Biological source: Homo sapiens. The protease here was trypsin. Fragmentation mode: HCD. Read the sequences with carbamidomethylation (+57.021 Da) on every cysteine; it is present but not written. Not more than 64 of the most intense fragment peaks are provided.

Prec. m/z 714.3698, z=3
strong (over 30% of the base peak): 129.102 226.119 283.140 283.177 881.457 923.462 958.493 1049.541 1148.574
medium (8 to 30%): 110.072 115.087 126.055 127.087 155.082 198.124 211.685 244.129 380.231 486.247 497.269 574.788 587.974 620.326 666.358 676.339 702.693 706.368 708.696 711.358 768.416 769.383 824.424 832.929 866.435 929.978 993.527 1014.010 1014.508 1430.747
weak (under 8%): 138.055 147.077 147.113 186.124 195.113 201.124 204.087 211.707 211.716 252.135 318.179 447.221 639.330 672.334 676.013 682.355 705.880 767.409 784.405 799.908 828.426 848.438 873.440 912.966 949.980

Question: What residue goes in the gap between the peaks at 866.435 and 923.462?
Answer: Between the peaks lies a gap of 57.027, matching glycine (G), for which the residue mass is 57.021.

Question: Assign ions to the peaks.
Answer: 147.11 = y1 +K; 318.18 = y3 +GN; 447.22 = y4 +E; 672.33 = y6 +PQ; 769.38 = y7 +P; 866.44 = y8 +P; 923.46 = y9 +G; 1148.57 = y11 +PQ; 574.79 = y11^2; 1430.75 = y14 +PGK; 784.41 = y15^2 +H; 832.93 = y16^2 +P; 881.46 = y17^2 +P; 929.98 = y18^2 +P; 620.33 = y18^3; 958.49 = y19^2 +G; 639.33 = y19^3; 226.12 = b2 +PQ; 283.14 = b3 +G; 711.36 = b7; 993.53 = b10 +PGK; 497.27 = b10^2; 129.10 = y1-18; 244.13 = y2-17; 848.44 = y8-18; 824.42 = y16-17^2; 949.98 = y19-17^2; 1014.01 = y20-17^2; 198.12 = a2; 708.70 = prec-17^3; 127.09 = int(GP-28); 155.08 = int(GP); 186.12 = int(GK); 195.11 = int(PP); 252.14 = int(GPP); 283.18 = int(PGK); 380.23 = int(PGKP); 486.25 = int(PPHPG); 110.07 = imm H; 1014.51 = y20-17^2 13C

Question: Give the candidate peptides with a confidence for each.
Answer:
1) PQGPPPHPGKPQGPPPQEGNK 99%